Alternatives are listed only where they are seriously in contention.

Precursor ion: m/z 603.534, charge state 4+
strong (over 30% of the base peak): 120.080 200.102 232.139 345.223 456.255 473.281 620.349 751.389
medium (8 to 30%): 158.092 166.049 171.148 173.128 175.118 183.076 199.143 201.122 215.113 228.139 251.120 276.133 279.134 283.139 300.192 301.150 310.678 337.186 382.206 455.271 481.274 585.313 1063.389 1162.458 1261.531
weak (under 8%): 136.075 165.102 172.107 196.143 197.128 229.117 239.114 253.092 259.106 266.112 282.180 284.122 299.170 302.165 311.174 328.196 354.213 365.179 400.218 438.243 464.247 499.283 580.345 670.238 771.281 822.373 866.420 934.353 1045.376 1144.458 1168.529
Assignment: AQTVVVEYTHDSNTDMFQIGR
Estimated probability: 0.99
Mods: none
Calculated monoisotopic mass: 2410.1223 Da
Share of listed intensity explained: 81%
Bonds covered: 12 of 20
Protein match: E3 ubiquitin-protein ligase pellino homolog 1 (PELI1, Q96FA3)
Location: 84-104
Taxon: Homo sapiens
Residues the ladder does not order: A1-Q2, V6-D11, S12-T14
Ion assignments: y4 = 473.281, y5 = 620.349, y3 = 345.223, Imm-F = 120.080, y2 = 232.139, b2 = 200.102, y6 = 751.389, y4-NH3 = 456.255, b3-H2O = 283.139, int. TV-CO = 173.128, b2-NH3 = 183.076, y4-H2O = 455.271, y1 = 175.118, int. TV = 201.122, b4-H2O = 382.206, int. FQ = 276.133, b3 = 301.150, int. VV-CO = 171.148, y2-NH3 = 215.113, y1-NH3 = 158.092, y5²⁺ = 310.678, b5-H2O = 481.274, int. TVV = 300.192, int. VV = 199.143, y3-NH3 = 328.196, int. TVV-H2O = 282.180, b4 = 400.218, y7 = 866.420, Imm-Y = 136.075, a2 = 172.107, b6-H2O = 580.345, b5 = 499.283, int. HD = 253.092, y5-NH3²⁺ = 302.165, int. VE = 229.117, int. QIG = 299.170, int. TH = 239.114, y10 = 1168.529, b3-NH3 = 284.122

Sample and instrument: The sample material stems from Homo sapiens. Digestion was done with trypsin. Fragmentation technique: HCD.